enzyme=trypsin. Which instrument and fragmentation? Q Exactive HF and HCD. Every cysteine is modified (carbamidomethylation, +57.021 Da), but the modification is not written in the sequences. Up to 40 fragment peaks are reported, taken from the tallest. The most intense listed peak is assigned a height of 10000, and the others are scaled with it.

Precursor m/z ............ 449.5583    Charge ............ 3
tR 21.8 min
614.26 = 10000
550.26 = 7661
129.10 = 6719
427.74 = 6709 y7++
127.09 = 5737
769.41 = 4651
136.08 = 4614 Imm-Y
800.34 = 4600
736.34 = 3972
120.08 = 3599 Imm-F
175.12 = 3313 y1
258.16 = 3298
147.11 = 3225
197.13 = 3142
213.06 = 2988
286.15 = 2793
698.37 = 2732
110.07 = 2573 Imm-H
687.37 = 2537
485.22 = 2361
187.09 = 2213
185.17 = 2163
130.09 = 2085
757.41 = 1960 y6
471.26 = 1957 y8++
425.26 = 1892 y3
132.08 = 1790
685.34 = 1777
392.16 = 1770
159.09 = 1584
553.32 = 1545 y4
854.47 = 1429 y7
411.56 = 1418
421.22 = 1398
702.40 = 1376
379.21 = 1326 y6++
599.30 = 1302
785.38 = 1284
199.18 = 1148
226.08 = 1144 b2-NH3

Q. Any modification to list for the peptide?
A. The answer is no.

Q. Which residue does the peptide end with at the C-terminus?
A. R, that is, arginine.

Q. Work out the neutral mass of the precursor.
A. It comes to 1345.653 Da, via (m/z − 1.00728) × 3.

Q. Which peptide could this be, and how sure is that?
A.
#1 NQYSPGFQHIR (confidence 0.99)

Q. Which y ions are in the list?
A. y1, y3, y4, y6, y7 and y8.

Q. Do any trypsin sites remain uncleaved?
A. No missed sites.